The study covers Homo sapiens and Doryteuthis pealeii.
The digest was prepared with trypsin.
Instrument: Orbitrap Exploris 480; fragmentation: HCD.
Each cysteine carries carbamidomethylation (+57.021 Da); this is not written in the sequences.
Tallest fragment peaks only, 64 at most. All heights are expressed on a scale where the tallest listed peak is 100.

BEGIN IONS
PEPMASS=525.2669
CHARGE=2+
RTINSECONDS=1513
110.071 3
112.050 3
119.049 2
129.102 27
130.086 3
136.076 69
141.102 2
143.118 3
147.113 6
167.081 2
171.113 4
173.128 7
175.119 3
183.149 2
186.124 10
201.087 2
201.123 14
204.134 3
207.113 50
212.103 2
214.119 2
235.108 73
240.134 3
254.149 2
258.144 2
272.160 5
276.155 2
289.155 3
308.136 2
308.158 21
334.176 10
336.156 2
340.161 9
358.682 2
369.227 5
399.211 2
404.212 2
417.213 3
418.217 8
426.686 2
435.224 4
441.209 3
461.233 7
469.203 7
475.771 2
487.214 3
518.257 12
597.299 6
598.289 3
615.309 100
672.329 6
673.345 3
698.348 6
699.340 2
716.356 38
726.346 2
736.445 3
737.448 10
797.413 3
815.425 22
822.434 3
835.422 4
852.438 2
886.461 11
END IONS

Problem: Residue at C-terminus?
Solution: Lysine, written K.

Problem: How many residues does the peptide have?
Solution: Number of residues: 10.

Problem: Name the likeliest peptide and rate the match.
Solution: YAVTPGGQEK
Assignment confidence: high, 99%

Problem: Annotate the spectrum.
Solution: 147.113 is y1, 276.155 is y2, 404.212 is y3, 461.233 is y4, 518.257 is y5, 615.309 is y6, 308.158 is y6^2+, 716.356 is y7, 358.682 is y7^2+, 815.425 is y8, 886.461 is y9, 235.108 is b2, 334.176 is b3, 435.224 is b4, 129.102 is y1-H2O, 130.086 is y1-NH3, 258.144 is y2-H2O, 597.299 is y6-H2O, 698.348 is y7-H2O, 797.413 is y8-H2O, 399.211 is y8-H2O^2+, 417.213 is b4-H2O, 207.113 is a2, 143.118 is int(AV-CO), 171.113 is int(AV), 173.128 is int(VT-CO), 201.123 is int(VT), 212.103 is int(PGG), 254.149 is int(AVT-H2O), 272.160 is int(AVT), 340.161 is int(PGGQ), 469.203 is int(PGGQE), 136.076 is Imm-Y

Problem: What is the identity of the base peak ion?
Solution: The m/z 615.309 peak is y6, meaning the last 6 residues (PGGQEK), charge 1+.

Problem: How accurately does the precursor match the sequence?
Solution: Theory gives m/z 525.2667; the error is then +0.3 ppm.